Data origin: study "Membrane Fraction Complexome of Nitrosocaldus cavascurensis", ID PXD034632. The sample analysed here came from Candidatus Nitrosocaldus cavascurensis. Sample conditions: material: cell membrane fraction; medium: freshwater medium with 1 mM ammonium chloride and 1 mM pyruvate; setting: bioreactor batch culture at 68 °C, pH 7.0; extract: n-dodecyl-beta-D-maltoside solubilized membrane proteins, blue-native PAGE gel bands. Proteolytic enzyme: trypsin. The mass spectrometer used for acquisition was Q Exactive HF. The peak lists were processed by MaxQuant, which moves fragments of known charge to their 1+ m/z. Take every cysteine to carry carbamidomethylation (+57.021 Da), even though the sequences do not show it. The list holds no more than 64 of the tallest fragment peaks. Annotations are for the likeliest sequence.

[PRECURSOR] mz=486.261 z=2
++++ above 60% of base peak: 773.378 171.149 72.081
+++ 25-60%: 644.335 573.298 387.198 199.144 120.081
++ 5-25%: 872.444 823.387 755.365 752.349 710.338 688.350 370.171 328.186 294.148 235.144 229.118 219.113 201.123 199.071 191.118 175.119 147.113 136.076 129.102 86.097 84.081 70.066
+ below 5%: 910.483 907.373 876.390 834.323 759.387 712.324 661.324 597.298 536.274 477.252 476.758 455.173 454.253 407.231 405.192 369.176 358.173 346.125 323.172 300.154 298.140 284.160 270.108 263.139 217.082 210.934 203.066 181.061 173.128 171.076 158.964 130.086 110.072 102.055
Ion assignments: immonium P 70.066; immonium V 72.081; immonium E 102.055; a2 171.149; y1 175.119; b2 199.144; int VE-CO 201.123; int VE 229.118; int SVP 284.160; int VEA 300.154; b3 328.186; y3-NH3 370.171; y3 387.198; precursor-H2O²⁺ 477.252; y5 573.298; y6 644.335; y7-H2O 755.365; y7 773.378; y8 872.444
ID: VVEASVPDR, probability 99%
Modified residues: none
Elemental formula: C41H70N12O15
Intensity explained: 62%
Cleavages seen: 6 of 8
From protein: Putative Amino acid transporter, APC family (NCAV_1655, A0A2K5AT36)
Measured neutral mass: 970.507 Da